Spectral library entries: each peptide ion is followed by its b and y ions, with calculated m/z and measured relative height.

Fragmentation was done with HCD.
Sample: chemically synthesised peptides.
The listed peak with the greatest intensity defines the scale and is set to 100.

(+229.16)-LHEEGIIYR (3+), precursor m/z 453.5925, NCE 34
175.119 34 <y1>
226.137 1 <y3²⁺>
240.660 69 <b2²⁺>
305.182 55 <b3²⁺>
338.182 34 <y2>
343.254 83 <b1>
369.703 28 <b4²⁺>
398.214 41 <b5²⁺>
451.266 64 <y3>
454.756 4 <b6²⁺>
480.313 100 <b2>
508.762 3 <y8²⁺>
564.350 15 <y4>
609.356 15 <b3>
621.372 86 <y5>
738.398 6 <b4>
750.414 46 <y6>
795.420 19 <b5>
879.457 19 <y7>
908.504 5 <b6>

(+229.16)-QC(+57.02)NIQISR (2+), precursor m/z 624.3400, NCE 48
175.119 70 <y1>
262.151 18 <y2>
358.229 51 <b1>
375.235 12 <y3>
503.294 10 <y4>
518.259 34 <b2>
616.378 7 <y5>
632.302 100 <b3>
730.421 7 <y6>
745.386 26 <b4>
873.445 16 <b5>
890.451 10 <y7>

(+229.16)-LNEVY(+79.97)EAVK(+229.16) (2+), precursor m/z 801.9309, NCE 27
343.254 58 <b1>
376.276 100 <y1>
457.297 27 <b2>
475.344 20 <y2>
546.381 27 <y3>
586.340 34 <b3>
675.424 13 <y4>
685.408 25 <b4>
918.453 21 <y5>
928.438 8 <b5>
1017.522 21 <y6>
1057.480 14 <b6>
1128.518 27 <b7>
1146.565 5 <y7>
1227.586 36 <b8>
1260.607 28 <y8>

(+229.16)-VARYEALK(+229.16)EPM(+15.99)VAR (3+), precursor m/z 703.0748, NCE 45
175.119 100 <y1>
246.156 9 <y2>
278.692 6 <b3²⁺>
329.239 26 <b1>
345.224 8 <y3>
400.276 11 <b2>
424.745 7 <b5²⁺>
460.264 3 <b6²⁺>
556.377 5 <b3>
695.435 12 <b8²⁺>
759.956 11 <b9²⁺>
808.482 6 <b10²⁺>
848.483 9 <b5>
919.520 3 <b6>
1032.604 6 <b7>
1862.061 3 <b12>

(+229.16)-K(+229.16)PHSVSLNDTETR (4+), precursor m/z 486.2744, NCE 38
175.119 22 <y1>
253.632 1 <y4²⁺>
274.518 29 <b3³⁺>
276.167 58 <y2>
294.218 16 <b1²⁺>
303.529 46 <b4³⁺>
336.552 6 <b5³⁺>
342.744 15 <b2²⁺>
365.562 21 <b6³⁺>
403.257 1 <b7³⁺>
405.209 27 <y3>
411.274 98 <b3²⁺>
454.790 100 <b4²⁺>
479.614 2 <b9³⁺>
504.324 36 <b5²⁺>
506.257 49 <y4>
547.840 61 <b6²⁺>
587.428 14 <b1>
604.382 6 <b7²⁺>
621.284 30 <y5>
661.403 5 <b8²⁺>
718.917 3 <b9²⁺>
735.327 34 <y6>
848.411 5 <y7>
935.443 11 <y8>

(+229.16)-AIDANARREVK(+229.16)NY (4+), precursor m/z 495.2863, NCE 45
182.081 8 <y1>
296.124 2 <y2>
301.207 2 <b1>
366.551 2 <b8³⁺>
409.565 2 <b9³⁺>
414.291 34 <b2>
422.249 1 <y8³⁺>
471.272 4 <b7²⁺>
483.942 13 <y10³⁺>
519.301 4 <y6²⁺>
522.285 2 <y11³⁺>
529.318 100 <b3>
549.323 2 <b8²⁺>
561.674 1 <b11³⁺>
600.355 15 <b4>
632.870 1 <y8²⁺>
653.382 7 <y3>
663.378 7 <b10²⁺>
714.398 5 <b5>
725.410 2 <y10²⁺>
752.450 5 <y4>
785.435 2 <b6>
881.493 3 <y5>

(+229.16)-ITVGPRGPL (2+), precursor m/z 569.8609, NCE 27
229.155 26 <y2>
286.176 19 <y3>
343.254 73 <b1>
427.276 100 <b6²⁺>
444.302 15 <b2>
455.787 33 <b7²⁺>
504.314 16 <b8²⁺>
539.330 9 <y5>
543.370 23 <b3>
596.352 24 <y6>
600.392 22 <b4>
695.420 14 <y7>
796.468 55 <y8>
853.546 3 <b6>

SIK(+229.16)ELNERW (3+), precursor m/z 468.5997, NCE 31
201.123 12 <b2>
205.097 10 <y1>
279.694 9 <b3²⁺>
361.198 7 <y2>
558.381 21 <b3>
602.338 100 <y7²⁺>
604.284 73 <y4>
687.424 22 <b4>
717.368 35 <y5>
846.410 22 <y6>

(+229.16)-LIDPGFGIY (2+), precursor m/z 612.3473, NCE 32
182.081 9 <y1>
295.165 3 <y2>
343.254 3 <b1>
456.338 5 <b2>
571.365 38 <b3>
668.418 1 <b4>
725.440 50 <b5>
872.508 16 <b6>
929.529 100 <b7>
1042.613 5 <b8>